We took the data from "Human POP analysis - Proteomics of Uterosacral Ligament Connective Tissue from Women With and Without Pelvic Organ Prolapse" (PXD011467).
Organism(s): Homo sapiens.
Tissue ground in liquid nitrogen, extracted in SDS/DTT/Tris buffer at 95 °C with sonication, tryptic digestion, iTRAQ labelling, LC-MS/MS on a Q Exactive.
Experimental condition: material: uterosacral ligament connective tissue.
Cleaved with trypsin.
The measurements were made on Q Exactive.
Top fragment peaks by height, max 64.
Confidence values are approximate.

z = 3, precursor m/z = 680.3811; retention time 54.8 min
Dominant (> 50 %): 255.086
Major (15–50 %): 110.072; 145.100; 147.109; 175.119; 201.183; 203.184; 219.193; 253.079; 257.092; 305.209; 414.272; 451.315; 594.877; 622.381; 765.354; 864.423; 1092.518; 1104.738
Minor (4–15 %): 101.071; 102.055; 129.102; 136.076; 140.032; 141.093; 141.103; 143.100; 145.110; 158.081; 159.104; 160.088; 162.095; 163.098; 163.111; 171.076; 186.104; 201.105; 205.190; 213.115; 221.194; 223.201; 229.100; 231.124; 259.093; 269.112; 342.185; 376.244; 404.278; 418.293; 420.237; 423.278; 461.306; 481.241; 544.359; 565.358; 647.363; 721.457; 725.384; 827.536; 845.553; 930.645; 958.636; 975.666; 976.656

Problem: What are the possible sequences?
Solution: (itraq8)-DTEDVPMILVGNK(itraq8) [confident, 99%]

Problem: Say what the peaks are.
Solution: 102.055 imm E, 305.209 tag ion, 342.185 int(PMI), 420.237 b1+, 451.315 y1+, 565.358 y2+, 622.381 y3+, 721.457 y4+, 765.354 b4+, 864.423 b5+, 1092.518 b7+

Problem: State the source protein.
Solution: Ras-related protein Rap-1A (RAP1A, P62834), residues 105 to 117.

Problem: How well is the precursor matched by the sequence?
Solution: Error in ppm: -0.7 (calculated m/z 680.3816).